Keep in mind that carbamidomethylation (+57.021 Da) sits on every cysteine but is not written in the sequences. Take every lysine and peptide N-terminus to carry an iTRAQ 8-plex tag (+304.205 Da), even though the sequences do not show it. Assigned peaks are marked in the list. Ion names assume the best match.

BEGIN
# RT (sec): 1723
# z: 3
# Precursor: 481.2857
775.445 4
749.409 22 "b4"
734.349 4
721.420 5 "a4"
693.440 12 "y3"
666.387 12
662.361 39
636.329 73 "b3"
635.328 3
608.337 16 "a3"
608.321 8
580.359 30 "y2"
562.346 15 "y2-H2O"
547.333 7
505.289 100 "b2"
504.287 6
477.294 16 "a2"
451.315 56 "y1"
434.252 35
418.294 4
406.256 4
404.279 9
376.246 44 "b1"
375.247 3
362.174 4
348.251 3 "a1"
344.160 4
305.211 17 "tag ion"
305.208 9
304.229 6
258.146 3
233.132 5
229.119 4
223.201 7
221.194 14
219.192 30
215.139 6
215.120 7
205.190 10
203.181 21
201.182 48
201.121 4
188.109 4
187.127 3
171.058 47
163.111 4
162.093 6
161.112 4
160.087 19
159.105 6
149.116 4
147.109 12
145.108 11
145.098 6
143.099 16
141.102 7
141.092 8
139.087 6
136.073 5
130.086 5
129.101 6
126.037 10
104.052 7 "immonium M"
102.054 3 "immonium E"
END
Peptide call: AEMIIEK
Reliability: firm, 99%
Alternatives: -
Mods: only the fixed ones
Formula: C50[13C]14H112N14[15N]2O18S
Theoretical neutral mass: 1440.8472 Da
Mass error: -8.2 ppm
Intensity explained: 45%
Neutral mass: 1440.835 Da

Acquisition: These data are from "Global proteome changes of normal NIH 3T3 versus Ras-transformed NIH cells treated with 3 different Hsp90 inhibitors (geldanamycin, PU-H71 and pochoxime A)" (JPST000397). Sampled organism(s): Mus musculus. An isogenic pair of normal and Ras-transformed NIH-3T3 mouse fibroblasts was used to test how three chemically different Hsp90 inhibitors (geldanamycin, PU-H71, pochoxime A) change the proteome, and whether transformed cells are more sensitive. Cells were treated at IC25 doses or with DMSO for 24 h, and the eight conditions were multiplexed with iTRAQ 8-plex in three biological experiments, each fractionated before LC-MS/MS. Sample details: material: cultured fibroblast cells; time: 24 h treatment; medium: DMEM with 10% fetal bovine serum; mixed in run: normal NIH-3T3 and Ras-transformed NIH-3T3 cells treated with vehicle (DMSO), geldanamycin, PU-H71 or pochoxime A. Proteins were subjected to digestion with trypsin. Run on TripleTOF 5600.